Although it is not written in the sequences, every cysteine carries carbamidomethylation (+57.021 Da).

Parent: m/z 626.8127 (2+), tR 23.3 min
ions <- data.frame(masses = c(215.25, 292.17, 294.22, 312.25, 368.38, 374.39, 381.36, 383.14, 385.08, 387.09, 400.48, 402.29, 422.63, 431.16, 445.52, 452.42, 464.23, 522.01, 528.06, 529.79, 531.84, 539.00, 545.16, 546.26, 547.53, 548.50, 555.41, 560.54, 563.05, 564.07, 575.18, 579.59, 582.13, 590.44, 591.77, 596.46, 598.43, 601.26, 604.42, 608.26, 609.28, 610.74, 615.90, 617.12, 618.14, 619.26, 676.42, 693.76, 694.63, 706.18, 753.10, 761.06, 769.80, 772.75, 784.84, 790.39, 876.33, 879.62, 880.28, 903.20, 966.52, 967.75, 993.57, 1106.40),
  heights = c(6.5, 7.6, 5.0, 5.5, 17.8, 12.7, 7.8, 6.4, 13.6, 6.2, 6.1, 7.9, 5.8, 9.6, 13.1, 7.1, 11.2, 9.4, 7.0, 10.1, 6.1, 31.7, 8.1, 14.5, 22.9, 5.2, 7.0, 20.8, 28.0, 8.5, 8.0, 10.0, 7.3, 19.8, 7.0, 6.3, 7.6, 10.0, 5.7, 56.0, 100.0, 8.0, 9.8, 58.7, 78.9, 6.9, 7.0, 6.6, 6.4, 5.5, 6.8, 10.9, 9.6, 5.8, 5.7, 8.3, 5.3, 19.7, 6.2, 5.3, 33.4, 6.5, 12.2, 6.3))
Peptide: TGQSGEFTGQLK, probability 99%
Formula: C53H85N15O20
Error: +1.1 ppm
Labelled peaks: y4 445.52; y5 546.26; y8 879.62; y9 966.52; b4 374.39; b5 431.16; b6 560.54; b10 993.57; y6-NH3 676.42; y10-H2O++ 539.00; b8-H2O 790.39; prec-H2O++ 618.14

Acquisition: Biological source: Verticillium longisporum. Experimental condition: strain: Vl43; material: culture supernatant (exoproteome); medium: simulated xylem medium; time: 4 days in test medium after 4 days pre-culture. Digestion protease: trypsin. The measurements used LTQ Orbitrap Velos as the mass spectrometer and CID for fragmentation. Low-resolution MS/MS; allow 0.5 m/z on fragment masses.